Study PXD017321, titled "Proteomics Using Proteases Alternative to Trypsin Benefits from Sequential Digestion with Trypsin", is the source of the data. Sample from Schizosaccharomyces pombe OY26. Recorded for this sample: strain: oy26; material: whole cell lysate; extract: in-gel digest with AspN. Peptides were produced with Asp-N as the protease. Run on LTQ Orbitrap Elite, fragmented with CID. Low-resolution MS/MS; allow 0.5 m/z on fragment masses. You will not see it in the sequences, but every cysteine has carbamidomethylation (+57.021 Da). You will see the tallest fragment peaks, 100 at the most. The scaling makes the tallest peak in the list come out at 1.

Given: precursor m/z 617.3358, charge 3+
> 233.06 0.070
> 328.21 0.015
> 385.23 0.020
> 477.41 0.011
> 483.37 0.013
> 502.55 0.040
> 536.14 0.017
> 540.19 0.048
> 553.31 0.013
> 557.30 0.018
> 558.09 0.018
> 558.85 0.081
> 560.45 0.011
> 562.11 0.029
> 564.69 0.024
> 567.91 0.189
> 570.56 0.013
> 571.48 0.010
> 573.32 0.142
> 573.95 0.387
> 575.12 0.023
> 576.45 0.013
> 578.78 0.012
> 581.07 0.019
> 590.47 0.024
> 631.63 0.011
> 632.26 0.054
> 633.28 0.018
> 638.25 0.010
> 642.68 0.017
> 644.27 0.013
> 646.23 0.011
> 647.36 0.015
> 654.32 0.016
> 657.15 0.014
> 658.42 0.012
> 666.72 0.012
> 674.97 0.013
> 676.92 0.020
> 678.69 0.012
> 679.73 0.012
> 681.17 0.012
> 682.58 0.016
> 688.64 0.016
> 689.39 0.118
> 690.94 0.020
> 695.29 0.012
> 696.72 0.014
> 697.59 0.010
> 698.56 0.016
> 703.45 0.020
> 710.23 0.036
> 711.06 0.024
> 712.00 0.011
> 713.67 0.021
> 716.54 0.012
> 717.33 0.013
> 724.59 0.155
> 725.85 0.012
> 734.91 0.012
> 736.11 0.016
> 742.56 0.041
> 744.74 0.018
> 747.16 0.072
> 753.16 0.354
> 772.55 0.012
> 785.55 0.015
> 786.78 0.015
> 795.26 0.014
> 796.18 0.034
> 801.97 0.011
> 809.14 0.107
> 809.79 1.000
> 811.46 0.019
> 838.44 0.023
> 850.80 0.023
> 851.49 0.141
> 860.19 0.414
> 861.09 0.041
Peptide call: DRLPLSRNYFNAGLTL (almost certain, 99%)
Mods: none
Formula: C83H132N24O24
Theoretical neutral mass: 1848.9846 Da
Bond coverage: 4 of 15
Residues the ladder does not order: D1-R7, N8-G13
Annotated peaks:
y2: 233.06
b15-18^3+: 567.91
b15^3+: 573.95
b12^2+ or y13-18^2+: 724.59
b13^2+: 753.16
b14^2+: 809.79
b7: 838.44
b15^2+: 860.19